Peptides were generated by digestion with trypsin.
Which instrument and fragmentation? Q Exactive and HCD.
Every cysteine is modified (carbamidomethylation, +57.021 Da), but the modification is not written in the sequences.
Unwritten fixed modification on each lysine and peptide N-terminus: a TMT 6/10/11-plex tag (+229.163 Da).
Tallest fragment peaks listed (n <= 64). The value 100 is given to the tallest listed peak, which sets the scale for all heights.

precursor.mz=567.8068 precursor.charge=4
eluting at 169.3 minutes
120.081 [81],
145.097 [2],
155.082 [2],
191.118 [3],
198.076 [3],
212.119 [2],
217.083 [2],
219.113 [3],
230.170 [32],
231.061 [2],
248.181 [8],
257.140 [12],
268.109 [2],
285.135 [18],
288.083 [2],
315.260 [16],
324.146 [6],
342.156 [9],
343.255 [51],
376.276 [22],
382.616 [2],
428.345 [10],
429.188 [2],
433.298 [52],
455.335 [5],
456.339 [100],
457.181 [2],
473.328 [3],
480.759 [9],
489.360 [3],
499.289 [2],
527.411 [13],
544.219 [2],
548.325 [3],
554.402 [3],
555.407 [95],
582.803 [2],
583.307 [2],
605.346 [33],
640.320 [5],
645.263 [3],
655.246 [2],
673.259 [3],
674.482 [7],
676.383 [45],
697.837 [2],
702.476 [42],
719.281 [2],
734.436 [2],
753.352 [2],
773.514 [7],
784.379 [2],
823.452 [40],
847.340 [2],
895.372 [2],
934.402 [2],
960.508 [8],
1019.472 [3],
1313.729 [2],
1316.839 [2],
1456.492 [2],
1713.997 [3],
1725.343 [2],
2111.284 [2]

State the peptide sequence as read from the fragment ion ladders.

At charge 4+, a precursor m/z of 567.8068 gives a neutral mass of 2267.198 Da.

y-ion series, C-terminus onward, starting at 19.018 (water plus a proton):
y1 376.276: +357.258 = K(+229.16)
y2 433.298: +57.022 = G
y3 548.325: +115.027 = D
y4 605.346: +57.021 = G
y5 676.383: +71.037 = A
y6 823.452: +147.069 = F
y7 960.508: +137.056 = H
Going from the last y ion to the whole peptide (MH+): 1307.70 = an unresolved gap

b ions in order from the N-terminus, measured from a proton (1.007):
b1 343.255: +342.248 = L/I with the terminal +229.16
b2 456.339: +113.084 = L/I
b3 555.407: +99.068 = V
b4 702.476: +147.069 = F
b5 773.514: +71.038 = A

b 773.514 plus y 960.508 differs from the neutral mass plus two protons by 535.19 = an unresolved gap

What the steps support is LLVFA[535.19]HFAGDGK; they leave the rest open. L = Leu or Ile.

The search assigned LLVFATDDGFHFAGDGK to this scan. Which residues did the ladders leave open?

535.19 Da is TDDGF, whose residues add up to 535.191.
Total: 2267.199 Da calculated, 2267.198 Da from the precursor.

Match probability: 0.99
Fragment annotation: 376.276 (y1); 433.298 (y2); 548.325 (y3); 605.346 (y4); 676.383 (y5); 823.452 (y6); 960.508 (y7); 480.759 (y7^2+); 582.803 (y9^2+); 640.320 (y10^2+); 697.837 (y11^2+); 343.255 (b1); 456.339 (b2); 555.407 (b3); 702.476 (b4); 773.514 (b5); 315.260 (a1); 428.345 (a2); 527.411 (a3); 674.482 (a4); 191.118 (FA-CO internal); 217.083 (TD internal); 219.113 (FA internal); 231.061 (DD internal); 257.140 (FH-CO internal); 285.135 (FH internal); 288.083 (DDG internal); 342.156 (GFH internal); 457.181 (DGFH internal); 120.081 (immonium F); 230.170 (cleaved tag); 583.307 (y9^2+ 13C)